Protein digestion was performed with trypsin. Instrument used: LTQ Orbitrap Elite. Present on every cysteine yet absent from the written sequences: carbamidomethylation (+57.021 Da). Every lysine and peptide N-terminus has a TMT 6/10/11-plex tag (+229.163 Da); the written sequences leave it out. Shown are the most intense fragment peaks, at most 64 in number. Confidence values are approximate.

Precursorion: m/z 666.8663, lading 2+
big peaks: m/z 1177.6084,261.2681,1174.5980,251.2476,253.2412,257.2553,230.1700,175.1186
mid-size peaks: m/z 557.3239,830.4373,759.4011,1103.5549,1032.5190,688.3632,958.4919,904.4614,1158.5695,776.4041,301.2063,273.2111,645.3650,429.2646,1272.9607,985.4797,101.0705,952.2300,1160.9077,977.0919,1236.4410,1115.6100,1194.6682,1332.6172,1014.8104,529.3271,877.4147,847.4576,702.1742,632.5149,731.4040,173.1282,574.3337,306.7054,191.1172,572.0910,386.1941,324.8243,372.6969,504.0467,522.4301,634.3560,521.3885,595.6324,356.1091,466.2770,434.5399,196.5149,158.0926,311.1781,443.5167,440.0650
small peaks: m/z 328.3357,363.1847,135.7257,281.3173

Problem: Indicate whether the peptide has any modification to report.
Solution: No modification to report.

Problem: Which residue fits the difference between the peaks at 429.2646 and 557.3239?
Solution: A difference of 128.0593 is observed; it matches glutamine (Q), residue mass 128.0586.

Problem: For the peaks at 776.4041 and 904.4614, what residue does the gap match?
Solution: A residue mass of 128.0586, that of glutamine (Q), matches the observed gap of 128.0573.

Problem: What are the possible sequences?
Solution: AQQMAAQSLR
ID confidence: 99%

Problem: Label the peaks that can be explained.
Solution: immonium Q = 101.07 | y1-NH3 = 158.09 | y1 = 175.12 | whole tag = 230.17 | a1 = 273.21 | b1 = 301.21 | b2 = 429.26 | a3 = 529.33 | b3 = 557.32 | y5 = 574.33 | y6 = 645.37 | b4 = 688.36 | a5 = 731.40 | b5 = 759.40 | y7 = 776.40 | b6 = 830.44 | y8 = 904.46 | b7 = 958.49 | y9 = 1032.52

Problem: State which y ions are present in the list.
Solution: y1, y5, y6, y7, y8 and y9.

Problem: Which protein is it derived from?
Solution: Uncharacterized protein (MGAL_10B074874, A0A8B6BQS4), residues 201 to 210.